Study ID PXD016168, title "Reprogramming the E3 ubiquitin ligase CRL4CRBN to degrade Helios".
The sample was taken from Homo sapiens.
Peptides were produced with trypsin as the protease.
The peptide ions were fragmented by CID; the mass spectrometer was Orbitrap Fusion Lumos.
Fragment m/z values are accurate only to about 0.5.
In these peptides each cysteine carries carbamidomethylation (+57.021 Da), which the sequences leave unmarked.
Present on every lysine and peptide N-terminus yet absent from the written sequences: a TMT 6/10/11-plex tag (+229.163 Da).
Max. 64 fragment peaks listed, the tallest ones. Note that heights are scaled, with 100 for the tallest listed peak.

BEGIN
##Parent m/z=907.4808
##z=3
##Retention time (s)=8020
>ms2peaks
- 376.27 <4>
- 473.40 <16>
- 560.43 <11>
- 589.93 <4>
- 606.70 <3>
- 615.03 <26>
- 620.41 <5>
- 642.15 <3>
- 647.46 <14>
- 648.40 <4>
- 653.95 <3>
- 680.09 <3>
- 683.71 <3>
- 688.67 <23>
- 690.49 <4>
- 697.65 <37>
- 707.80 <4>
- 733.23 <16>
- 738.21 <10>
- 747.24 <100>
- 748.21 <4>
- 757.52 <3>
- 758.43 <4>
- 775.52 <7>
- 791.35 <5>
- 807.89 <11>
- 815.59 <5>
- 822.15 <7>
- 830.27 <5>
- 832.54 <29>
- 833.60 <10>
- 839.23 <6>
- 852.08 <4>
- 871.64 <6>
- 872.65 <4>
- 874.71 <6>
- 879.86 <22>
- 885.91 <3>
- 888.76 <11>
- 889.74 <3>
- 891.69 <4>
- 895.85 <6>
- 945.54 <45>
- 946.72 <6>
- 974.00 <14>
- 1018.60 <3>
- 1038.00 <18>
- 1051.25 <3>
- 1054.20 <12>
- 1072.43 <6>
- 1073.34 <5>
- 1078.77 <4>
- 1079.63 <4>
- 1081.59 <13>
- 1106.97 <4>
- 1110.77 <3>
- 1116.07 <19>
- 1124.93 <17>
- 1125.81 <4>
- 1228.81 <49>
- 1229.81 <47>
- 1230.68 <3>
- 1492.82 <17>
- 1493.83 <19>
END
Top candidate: NYLHNFCSQVPSVLGQSSPK
P(correct): 99%
Could also be: none in contention
Elemental formula: C115[13C]8H192N30[15N]2O35S
Theoretical neutral mass: 2719.4158 Da
Error: +1.8 ppm
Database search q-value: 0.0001
Protein match: Zinc finger FYVE domain-containing protein 9 (ZFYVE9, O95405)
Observed mass: 2719.421 Da
Residues whose order the peaks leave open: N1-L3, H4-N5, S8-Q9, P11-V13
Explained peaks: 747.24 (b10++) | 1228.81 (y10+) | 1229.81 (y10+ M+1) | 945.54 (y7+) | 697.65 (b9++) | 832.54 (y6+) | 615.03 (y10++) | 1493.83 (b10+ M+1) | 1038.00 (b16++) | 1124.93 (b18++) | 1492.82 (b10+) | 473.40 (y2+) | 647.46 (y4+) | 560.43 (y3+) | 888.76 (b13++) | 833.60 (y6+ M+1) | 775.52 (y5+) | 871.64 (b5+) | 946.72 (y7+ M+1) | 620.41 (b3+) | 815.59 (y6-NH3+) | 852.08 (y14++) | 648.40 (y4+ M+1) | 872.65 (b5+ M+1) | 589.93 (b7++) | 376.27 (y1+) | 1018.60 (b6+) | 1051.25 (y17++)